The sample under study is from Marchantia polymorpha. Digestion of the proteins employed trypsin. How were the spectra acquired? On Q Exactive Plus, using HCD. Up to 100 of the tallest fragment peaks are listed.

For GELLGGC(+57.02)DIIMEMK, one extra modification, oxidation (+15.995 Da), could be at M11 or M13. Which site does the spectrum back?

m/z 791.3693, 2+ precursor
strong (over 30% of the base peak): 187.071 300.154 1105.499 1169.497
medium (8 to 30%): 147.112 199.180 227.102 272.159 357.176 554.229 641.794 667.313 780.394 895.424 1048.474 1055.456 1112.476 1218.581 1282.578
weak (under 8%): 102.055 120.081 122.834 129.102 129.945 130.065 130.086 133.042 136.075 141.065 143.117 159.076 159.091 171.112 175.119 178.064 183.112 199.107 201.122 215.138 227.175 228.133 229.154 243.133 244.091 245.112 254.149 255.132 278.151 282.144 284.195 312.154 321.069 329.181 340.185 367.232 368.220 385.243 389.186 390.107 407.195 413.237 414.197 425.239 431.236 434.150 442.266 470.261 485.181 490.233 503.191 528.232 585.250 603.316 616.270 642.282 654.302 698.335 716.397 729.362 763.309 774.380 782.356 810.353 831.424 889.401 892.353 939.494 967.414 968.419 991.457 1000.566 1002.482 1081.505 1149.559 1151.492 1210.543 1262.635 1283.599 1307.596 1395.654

The modified residue is M11: GELLGGC(+57.02)DIIM(+15.99)EMK. Placement on M11 fits y2 at 278.151 and y3 at 407.195; placement on M13 does not.

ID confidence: near certain, 99%
Labelled peaks: y1 = 147.112 | y2 = 278.151 | y3 = 407.195 | y4 = 554.229 | y5 = 667.313 | y6 = 780.394 | y7 = 895.424 | y8 = 1055.456 | y8 2+ = 528.232 | y9 = 1112.476 | y10 = 1169.497 | y10 2+ = 585.250 | y11 = 1282.578 | y11 2+ = 641.794 | y12 = 1395.654 | y12 2+ = 698.335 | b2 = 187.071 | b3 = 300.154 | b4 = 413.237 | b5 = 470.261 | y1-H2O = 129.102 | y1-NH3 = 130.086 | y3-H2O = 389.186 | y4-CH4SO = 490.233 | y5-CH4SO = 603.316 | y6-CH4SO = 716.397 | y7-CH4SO = 831.424 | y8-CH4SO = 991.457 | y9-CH4SO = 1048.474 | y10-CH4SO = 1105.499 | y10-H2O = 1151.492 | y11-CH4SO = 1218.581 | b3-H2O = 282.144 | a2 = 159.076 | a3 = 272.159 | a4 = 385.243 | a5 = 442.266 | prec-H2O 2+ = 782.356 | int. LG-CO = 143.117 | int. LG = 171.112 | int. LL-CO = 199.180 | int. EL-CO = 215.138 | int. LL = 227.175 | int. LGG = 228.133 | int. EL = 243.133 | int. LLG = 284.195 | int. GGC(+57.02)D = 390.107 | Imm-E = 102.055 | Imm-C(cam) = 133.042